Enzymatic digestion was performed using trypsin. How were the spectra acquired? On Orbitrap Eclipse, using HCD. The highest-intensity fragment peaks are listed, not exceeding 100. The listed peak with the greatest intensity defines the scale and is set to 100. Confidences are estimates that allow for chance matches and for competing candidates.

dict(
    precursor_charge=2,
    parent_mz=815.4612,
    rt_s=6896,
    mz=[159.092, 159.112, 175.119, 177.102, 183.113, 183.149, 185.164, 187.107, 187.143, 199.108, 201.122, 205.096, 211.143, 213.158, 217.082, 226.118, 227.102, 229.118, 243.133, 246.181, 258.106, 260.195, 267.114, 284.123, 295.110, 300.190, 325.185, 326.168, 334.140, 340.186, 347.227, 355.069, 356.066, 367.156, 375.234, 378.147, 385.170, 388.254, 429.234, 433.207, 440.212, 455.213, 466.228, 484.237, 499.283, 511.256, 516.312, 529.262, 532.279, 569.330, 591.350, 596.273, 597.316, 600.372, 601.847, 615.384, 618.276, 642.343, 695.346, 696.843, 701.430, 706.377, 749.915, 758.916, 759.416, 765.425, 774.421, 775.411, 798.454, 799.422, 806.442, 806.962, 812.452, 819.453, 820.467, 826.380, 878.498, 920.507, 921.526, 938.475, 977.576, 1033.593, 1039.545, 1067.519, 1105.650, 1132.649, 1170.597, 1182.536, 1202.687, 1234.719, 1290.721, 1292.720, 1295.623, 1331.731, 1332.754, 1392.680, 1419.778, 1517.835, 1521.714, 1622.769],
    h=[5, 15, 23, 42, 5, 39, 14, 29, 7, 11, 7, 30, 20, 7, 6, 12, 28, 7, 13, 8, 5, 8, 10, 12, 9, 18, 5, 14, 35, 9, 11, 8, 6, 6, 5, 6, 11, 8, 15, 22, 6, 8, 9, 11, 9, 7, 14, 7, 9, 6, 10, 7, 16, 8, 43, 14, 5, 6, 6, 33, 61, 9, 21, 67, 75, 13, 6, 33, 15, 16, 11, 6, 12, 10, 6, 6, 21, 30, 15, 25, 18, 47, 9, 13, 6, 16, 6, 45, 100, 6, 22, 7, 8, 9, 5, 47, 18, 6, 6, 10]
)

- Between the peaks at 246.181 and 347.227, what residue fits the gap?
  A residue mass of 101.048, that of threonine (T), matches the observed gap of 101.046.

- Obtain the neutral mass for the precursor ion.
  1628.908 Da, where the mass equals 2 times (m/z − 1.00728).

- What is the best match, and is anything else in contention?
  IPEGTVLTLDMLTVK
Confidence in the match: 99%
Next best: none in contention

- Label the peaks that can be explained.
  759.416: y14++ iso1 | 758.916: y14++ | 1033.593: y9 | 183.149: a2 | 920.507: y8 | 1290.721: y12 | 749.915: y14-H2O++ | 211.143: b2 | 1419.778: y13 | 597.316: b6 | 1132.649: y10 | 284.123: int(PEG) | 484.237: int(PEGTV) | 385.170: int(PEGT) | 347.227: y3 | 806.442: precursor-H2O++ | 819.453: y7 | 591.350: y5 | 340.186: b3 | 706.377: y6 | 246.181: y2 | 569.330: a6 | 1170.597: b11

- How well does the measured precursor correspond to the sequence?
  Error in ppm: +1.2 (calculated m/z 815.4602).

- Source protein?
  N-acetylneuraminate-9-phosphate synthase (I79_006290, G3H7F9), residues 302 to 316; the same sequence is also encoded elsewhere (other genes: 1).

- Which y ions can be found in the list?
  y2, y3, y5, y6, y7, y8, y9, y10, y12, y13 and y14.

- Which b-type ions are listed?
  b2, b3, b6 and b11.